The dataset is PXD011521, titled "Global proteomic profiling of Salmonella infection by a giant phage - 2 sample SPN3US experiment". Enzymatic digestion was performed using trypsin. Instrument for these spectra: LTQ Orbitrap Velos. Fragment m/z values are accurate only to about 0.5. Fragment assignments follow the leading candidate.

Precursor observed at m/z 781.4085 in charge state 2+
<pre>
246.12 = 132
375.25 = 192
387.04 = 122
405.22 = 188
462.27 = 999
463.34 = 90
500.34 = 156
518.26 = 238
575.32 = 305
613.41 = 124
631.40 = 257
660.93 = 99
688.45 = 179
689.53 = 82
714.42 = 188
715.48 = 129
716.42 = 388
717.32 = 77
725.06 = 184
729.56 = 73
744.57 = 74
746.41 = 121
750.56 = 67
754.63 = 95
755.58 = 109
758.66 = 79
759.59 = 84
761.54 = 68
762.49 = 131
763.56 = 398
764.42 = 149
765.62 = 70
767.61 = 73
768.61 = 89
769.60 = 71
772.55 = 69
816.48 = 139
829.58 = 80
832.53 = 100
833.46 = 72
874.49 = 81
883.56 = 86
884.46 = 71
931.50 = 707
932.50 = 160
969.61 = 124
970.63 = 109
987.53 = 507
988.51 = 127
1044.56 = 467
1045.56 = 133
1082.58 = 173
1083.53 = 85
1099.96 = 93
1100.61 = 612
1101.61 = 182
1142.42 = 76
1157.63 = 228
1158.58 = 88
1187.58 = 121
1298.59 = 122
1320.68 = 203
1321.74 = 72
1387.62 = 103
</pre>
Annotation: y2 +AR = 246.12, y3 +E = 375.25, y4 +S = 462.27, y5 +L = 575.32, y6 +L = 688.45, y7 +Q = 816.48, y8 +D = 931.50, y9 +I = 1044.56, y10 +L = 1157.63, y11 +Y = 1320.68, y11++ = 660.93, y12++ +Q = 725.06, b3 +(+42.01)-AQY = 405.22, b4 +L = 518.26, b5 +I = 631.40, b6 +D = 746.41, b7 +Q = 874.49, b8 +L = 987.53, b9 +L = 1100.61, b10 +S = 1187.58, b12 +EA = 1387.62, b4-H2O = 500.34, b5-H2O = 613.41, b8-H2O = 969.61, b9-H2O = 1082.58, b11-H2O = 1298.59, prec-H2O++ = 772.55, y4 isotope = 463.34, y6 isotope = 689.53, y8 isotope = 932.50, b8 isotope = 988.51, y9 isotope = 1045.56, b9-H2O isotope = 1083.53, b9 isotope = 1101.61, y10 isotope = 1158.58, y11 isotope = 1321.74
Candidates, best first: {"(+42.01)-AQYLIDQLLSEAR": 0.85}
Error: -7.9 ppm
Share of listed intensity explained: 71%
Cleavages seen: 12 of 12
Order taken from the database: none